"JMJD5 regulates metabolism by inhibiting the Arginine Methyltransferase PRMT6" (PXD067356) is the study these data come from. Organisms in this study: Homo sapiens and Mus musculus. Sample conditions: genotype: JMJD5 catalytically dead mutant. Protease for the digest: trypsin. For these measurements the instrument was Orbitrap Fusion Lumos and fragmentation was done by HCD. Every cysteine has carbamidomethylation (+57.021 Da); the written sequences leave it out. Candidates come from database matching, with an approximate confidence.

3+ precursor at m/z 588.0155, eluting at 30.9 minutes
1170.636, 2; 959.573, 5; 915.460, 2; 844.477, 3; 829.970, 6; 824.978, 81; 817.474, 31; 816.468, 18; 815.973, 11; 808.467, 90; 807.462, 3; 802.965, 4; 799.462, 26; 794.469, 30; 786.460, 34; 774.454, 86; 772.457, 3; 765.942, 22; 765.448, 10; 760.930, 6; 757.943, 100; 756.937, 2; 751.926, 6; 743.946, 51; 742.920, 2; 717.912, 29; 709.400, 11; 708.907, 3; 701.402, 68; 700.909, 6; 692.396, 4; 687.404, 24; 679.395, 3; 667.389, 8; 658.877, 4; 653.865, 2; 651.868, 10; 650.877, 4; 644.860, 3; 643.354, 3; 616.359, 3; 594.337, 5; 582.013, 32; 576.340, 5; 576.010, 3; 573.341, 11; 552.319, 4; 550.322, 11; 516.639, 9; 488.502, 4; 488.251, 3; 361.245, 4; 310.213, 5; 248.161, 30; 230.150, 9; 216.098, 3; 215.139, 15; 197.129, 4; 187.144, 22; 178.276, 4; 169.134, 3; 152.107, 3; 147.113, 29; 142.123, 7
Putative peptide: LTLTFNRTRQAVITK - 99%
Modified residues: none; Chemical formula: C78H136N24O22; Theoretical neutral mass: 1761.0261 Da; Intensity explained: 73%; Bonds covered: 10 of 14; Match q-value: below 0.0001; Neutral mass: 1761.025 Da; Order not fixed by the main ion series: N6-R9, Q10-A11
Ions assigned: [(147.113, "y_1"), (187.144, "a_2"), (197.129, "b_2-H2O"), (215.139, "b_2"), (230.150, "y_2-H2O"), (248.161, "y_2"), (310.213, "b_3-H2O"), (361.245, "y_3"), (516.639, "y_13^3+"), (550.322, "y_14^3+"), (552.319, "b_9^2+"), (576.340, "b_5"), (582.013, "precursor-H2O^3+"), (643.354, "b_11-NH3^2+"), (651.868, "b_11^2+"), (658.877, "y_11-NH3^2+"), (667.389, "y_11^2+"), (692.396, "b_12-H2O^2+"), (701.402, "b_12^2+"), (708.907, "y_12-H2O^2+"), (709.400, "y_12-NH3^2+"), (717.912, "y_12^2+"), (757.943, "b_13^2+"), (765.448, "y_13-H2O^2+"), (765.942, "y_13-NH3^2+"), (774.454, "y_13^2+"), (799.462, "b_14-H2O^2+"), (808.467, "b_14^2+"), (815.973, "y_14-H2O^2+"), (816.468, "y_14-NH3^2+"), (824.978, "y_14^2+")]